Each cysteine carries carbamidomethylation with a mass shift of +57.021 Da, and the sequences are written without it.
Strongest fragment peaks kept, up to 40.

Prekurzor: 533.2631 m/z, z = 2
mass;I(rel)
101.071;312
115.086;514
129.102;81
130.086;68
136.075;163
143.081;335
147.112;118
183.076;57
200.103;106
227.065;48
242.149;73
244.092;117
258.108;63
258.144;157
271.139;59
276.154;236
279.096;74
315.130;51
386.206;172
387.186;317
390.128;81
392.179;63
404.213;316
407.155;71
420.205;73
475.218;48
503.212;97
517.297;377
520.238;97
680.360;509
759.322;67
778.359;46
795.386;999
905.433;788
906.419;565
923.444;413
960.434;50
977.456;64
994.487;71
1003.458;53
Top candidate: AAQDYLQEK [very strong]
PTMs: none | Chemical formula: C46H72N12O17 | Monoisotopic mass: 1064.5138 Da | Error: -2.1 ppm | Matched intensity: 93% | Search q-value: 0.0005
Peak annotations:
| m/z | ion |
|---|---|
| 147.112 | y1 +K |
| 276.154 | y2 +E |
| 404.213 | y3 +Q |
| 517.297 | y4 +L |
| 680.360 | y5 +Y |
| 795.386 | y6 +D |
| 923.444 | y7 +Q |
| 994.487 | y8 +A |
| 143.081 | b2 +AA |
| 271.139 | b3 +Q |
| 129.102 | y1-H2O |
| 130.086 | y1-NH3 |
| 258.144 | y2-H2O |
| 386.206 | y3-H2O |
| 387.186 | y3-NH3 |
| 778.359 | y6-NH3 |
| 905.433 | y7-H2O |
| 906.419 | y7-NH3 |
| 977.456 | y8-NH3 |
| 115.086 | a2 |
| 200.103 | int. AQ |
| 242.149 | int. LQ |
| 244.092 | int. QD |
| 258.108 | int. QE |
| 279.096 | int. DY |
| 315.130 | int. AQD |
| 392.179 | int. DYL |
| 407.155 | int. QDY |
| 520.238 | int. QDYL |
| 101.071 | Q immonium |
| 136.075 | Y immonium |

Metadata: The protease used was trypsin. Instrument: Orbitrap Fusion Lumos.